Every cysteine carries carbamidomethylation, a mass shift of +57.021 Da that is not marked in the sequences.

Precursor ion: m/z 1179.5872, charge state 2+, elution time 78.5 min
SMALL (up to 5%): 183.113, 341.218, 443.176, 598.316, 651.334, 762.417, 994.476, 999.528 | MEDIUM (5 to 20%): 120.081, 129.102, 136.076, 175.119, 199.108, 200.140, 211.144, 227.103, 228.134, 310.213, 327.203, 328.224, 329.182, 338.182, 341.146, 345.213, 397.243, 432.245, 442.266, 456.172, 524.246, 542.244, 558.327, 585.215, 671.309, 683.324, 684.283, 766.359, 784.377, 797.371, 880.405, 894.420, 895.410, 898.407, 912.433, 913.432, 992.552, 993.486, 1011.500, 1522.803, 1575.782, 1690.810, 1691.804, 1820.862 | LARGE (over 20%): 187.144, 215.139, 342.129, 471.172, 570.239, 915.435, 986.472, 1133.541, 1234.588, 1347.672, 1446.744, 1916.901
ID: TLLNPEDEVLTFAPFFGEYR [very strong]
Molecular formula: C111H160N24O33; Matched intensity: 86%; Order not fixed by the main ion series: T1-L2, P5-E6, P14-F15, G17-E18
Peak annotations: 120.081: immonium F; 136.076: immonium Y; 175.119: y1; 187.144: a2; 199.108: int(PE-CO); 200.140: int(LN-CO); 215.139: b2; 227.103: int(PE); 228.134: int(LN); 310.213: b3-H2O; 328.224: b3; 338.182: y2; 341.146: int(NPE); 341.218: int(LLN); 342.129: int(PED); 442.266: b4; 456.172: int(NPED); 471.172: int(PEDE); 524.246: y4; 570.239: int(PEDEV); 651.334: b6-NH3; 671.309: y5; 683.324: int(PEDEVL); 766.359: b7-NH3; 894.420: b8-H2O; 895.410: b8-NH3; 898.407: y7-NH3; 912.433: b8; 915.435: y7; 986.472: y8; 993.486: b9-H2O; 994.476: b9-NH3; 1011.500: b9; 1133.541: y9; 1234.588: y10; 1347.672: y11; 1446.744: y12; 1575.782: y13; 1690.810: y14; 1691.804: y14 M+1; 1916.901: y16

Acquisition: Enzymatic digestion was performed using trypsin. Spectra were acquired by HCD fragmentation; the instrument was Orbitrap Exploris 480.